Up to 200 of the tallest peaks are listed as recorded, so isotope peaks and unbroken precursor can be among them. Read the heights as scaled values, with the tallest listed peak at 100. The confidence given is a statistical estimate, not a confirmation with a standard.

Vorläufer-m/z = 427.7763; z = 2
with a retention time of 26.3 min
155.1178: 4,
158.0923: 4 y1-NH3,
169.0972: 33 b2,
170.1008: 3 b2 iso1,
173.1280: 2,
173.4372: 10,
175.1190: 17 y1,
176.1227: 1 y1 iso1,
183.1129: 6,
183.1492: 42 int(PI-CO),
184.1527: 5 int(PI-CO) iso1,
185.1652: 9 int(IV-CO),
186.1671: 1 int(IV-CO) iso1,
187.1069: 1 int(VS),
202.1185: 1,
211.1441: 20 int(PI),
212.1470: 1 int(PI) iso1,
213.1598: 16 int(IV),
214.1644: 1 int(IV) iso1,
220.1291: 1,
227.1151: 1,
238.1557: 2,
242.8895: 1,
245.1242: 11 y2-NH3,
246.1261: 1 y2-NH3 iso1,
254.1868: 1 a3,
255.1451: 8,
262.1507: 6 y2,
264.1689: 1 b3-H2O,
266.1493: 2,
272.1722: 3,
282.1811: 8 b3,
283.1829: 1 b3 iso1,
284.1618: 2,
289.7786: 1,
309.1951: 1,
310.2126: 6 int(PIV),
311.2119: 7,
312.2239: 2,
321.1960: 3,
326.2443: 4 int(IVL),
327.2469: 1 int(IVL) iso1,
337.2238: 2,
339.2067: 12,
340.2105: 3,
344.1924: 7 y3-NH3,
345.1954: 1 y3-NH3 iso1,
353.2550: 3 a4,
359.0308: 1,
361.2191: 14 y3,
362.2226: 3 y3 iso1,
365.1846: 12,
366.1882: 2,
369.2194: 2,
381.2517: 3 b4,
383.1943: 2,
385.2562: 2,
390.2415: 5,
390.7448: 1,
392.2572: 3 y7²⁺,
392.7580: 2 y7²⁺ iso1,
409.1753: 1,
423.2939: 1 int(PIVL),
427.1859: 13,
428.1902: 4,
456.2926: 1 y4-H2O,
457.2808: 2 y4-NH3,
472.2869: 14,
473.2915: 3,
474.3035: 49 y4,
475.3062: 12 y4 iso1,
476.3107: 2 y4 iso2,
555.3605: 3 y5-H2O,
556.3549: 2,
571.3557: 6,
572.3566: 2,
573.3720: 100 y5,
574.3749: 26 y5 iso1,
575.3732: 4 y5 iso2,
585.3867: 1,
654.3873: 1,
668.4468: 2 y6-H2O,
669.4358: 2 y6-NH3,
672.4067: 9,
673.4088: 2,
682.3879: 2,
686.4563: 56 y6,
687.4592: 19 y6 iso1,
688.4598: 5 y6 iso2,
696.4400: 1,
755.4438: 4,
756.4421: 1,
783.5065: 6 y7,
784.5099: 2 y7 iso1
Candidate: APIVLVSR (0.99)
Modified residues: none | Formula: C39H71N11O10 | Calculated mass: 853.5385 Da | Mass error: -0.6 ppm | Intensity explained: 76% | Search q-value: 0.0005

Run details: The sample comes from Clostridioides difficile 630. Cleaved with trypsin. The instrument was Orbitrap Fusion, and the fragmentation method was HCD.